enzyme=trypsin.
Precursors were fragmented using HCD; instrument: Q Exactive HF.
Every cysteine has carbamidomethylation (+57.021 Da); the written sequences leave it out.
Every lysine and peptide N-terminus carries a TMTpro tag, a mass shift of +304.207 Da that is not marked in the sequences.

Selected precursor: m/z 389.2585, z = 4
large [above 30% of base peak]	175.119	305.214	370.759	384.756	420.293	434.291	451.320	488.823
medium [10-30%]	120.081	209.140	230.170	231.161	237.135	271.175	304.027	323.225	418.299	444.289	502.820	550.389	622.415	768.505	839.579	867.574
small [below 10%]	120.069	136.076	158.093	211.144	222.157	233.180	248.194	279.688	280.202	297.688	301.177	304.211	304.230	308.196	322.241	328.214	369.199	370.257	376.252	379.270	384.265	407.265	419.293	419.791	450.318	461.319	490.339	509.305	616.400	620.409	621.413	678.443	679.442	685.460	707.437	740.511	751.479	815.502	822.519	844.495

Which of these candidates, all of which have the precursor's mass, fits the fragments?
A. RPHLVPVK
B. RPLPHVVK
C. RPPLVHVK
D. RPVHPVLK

Option C, RPPLVHVK. b and y ions matched to peaks: 6 for A, 8 for B, 11 for C and 4 for D.

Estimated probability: 99%
Peaks accounted for: y1 = 451.32, y2 = 550.39, b1 = 461.32, b1^2 = 231.16, b2^2 = 279.69, b3^2 = 328.21, b4 = 768.51, b4^2 = 384.76, b5 = 867.57, b5^2 = 434.29, b6^2 = 502.82, b2-17^2 = 271.18, b4-17 = 751.48, a4 = 740.51, a5 = 839.58, int PPL = 308.20, int PPLV = 407.27, tag ion = 305.21